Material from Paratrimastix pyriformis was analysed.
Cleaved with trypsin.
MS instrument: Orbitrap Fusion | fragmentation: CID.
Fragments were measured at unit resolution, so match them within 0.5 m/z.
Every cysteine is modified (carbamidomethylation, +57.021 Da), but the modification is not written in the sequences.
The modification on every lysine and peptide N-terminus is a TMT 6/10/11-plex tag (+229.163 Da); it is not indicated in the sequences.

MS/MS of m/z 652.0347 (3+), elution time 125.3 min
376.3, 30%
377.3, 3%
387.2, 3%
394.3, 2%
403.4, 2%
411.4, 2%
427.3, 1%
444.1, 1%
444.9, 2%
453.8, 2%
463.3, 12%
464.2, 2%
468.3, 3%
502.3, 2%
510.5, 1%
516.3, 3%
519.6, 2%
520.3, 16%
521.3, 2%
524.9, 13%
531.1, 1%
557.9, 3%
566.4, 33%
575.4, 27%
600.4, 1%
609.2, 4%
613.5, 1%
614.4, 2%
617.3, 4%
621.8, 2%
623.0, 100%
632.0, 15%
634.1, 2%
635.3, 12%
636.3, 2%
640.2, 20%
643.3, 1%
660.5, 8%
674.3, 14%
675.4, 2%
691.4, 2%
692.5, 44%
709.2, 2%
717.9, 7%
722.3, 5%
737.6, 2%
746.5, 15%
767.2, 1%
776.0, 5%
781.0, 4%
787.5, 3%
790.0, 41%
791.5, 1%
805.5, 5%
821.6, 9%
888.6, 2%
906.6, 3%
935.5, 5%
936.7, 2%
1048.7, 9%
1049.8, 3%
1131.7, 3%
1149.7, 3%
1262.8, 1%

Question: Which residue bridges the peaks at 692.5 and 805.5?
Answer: With a residue mass of 113.1, leucine or isoleucine (L/I) matches the gap of 113.0.

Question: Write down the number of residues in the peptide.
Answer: 14 residues in total.

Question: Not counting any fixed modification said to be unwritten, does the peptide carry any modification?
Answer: No, nothing to report.

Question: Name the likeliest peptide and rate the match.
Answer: YSEIVNLTLGDGSK
Assignment confidence: 99%
Other contenders: n/a

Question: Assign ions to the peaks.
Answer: y(1) 376.3, y(1) 13C 377.3, y(6)^2+ 403.4, y(7)^2+ 453.8, y(2) 463.3, y(2) 13C 464.2, y(3)-18 502.3, y(3) 520.3, y(3) 13C 521.3, b(7)^2+ 524.9, b(8)-18^2+ 566.4, b(8)^2+ 575.4, b(3) 609.2, b(9)-18^2+ 623.0, b(9)^2+ 632.0, y(4) 635.3, y(4) 13C 636.3, b(10)^2+ 660.5, y(5)-18 674.3, y(5) 692.5, b(11)^2+ 717.9, b(4) 722.3, b(12)^2+ 746.5, y(6)-18 787.5, b(13)^2+ 790.0, y(6) 805.5, b(5) 821.6, y(7) 906.6, b(6) 935.5, b(6) 13C 936.7, b(7) 1048.7, b(7) 13C 1049.8, b(8)-18 1131.7, b(8) 1149.7

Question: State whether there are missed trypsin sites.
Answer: None were missed.